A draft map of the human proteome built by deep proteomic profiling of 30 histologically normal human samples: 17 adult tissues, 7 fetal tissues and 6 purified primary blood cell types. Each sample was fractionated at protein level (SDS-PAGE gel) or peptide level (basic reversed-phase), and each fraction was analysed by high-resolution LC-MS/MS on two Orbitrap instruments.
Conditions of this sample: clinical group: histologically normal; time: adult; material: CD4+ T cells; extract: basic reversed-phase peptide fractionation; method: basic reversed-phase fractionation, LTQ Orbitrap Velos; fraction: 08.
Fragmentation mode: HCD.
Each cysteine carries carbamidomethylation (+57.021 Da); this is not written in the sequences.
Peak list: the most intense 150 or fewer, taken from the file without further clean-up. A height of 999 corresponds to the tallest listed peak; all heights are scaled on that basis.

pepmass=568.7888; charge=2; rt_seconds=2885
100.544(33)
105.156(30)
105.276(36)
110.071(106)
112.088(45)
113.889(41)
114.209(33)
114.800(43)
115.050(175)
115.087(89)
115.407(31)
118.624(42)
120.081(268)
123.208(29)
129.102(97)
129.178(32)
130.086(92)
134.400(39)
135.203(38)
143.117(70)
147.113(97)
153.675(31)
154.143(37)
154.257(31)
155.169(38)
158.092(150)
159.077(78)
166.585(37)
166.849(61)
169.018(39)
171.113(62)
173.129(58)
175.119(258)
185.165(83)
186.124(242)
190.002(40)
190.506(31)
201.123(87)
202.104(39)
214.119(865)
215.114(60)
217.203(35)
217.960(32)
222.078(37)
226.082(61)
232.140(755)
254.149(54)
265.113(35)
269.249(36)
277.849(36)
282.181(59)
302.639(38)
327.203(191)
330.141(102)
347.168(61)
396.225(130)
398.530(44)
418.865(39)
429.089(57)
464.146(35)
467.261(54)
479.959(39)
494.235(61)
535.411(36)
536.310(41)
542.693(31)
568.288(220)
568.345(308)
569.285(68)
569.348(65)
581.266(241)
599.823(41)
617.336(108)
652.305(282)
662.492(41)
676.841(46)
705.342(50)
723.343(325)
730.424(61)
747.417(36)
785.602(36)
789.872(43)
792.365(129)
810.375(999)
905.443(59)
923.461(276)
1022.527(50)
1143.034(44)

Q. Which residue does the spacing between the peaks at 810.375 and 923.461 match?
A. Here the gap is 113.086, a match for leucine or isoleucine (L/I) with its residue mass of 113.084.

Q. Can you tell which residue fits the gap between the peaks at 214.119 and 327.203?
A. The gap amounts to 113.084; the matching residue is leucine or isoleucine (L/I) at residue mass 113.084.

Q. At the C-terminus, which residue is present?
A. It is arginine (R).

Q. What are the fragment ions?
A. 175.12 -> y1, 232.14 -> y2, 347.17 -> y3, 494.24 -> y4, 581.27 -> y5, 652.31 -> y6, 723.34 -> y7, 810.38 -> y8, 923.46 -> y9, 1022.53 -> y10, 115.05 -> b1, 214.12 -> b2, 327.20 -> b3, 905.44 -> b9, 158.09 -> y1-NH3, 215.11 -> y2-NH3, 330.14 -> y3-NH3, 792.37 -> y8-H2O, 396.23 -> b4-H2O, 467.26 -> b5-H2O, 186.12 -> a2, 159.08 -> int(SA), 173.13 -> int(LS-CO), 201.12 -> int(LS), 112.09 -> imm(R-NH3), 120.08 -> imm(F)

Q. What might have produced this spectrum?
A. [Carbamyl]-AVLSAASFDGR, probability 0.99

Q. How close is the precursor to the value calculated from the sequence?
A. The expected m/z is 568.7884, making the error +0.8 ppm.

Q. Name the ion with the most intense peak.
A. For m/z 810.375, the assignment is y8: the last 8 residues (SAASFDGR), charge 1+.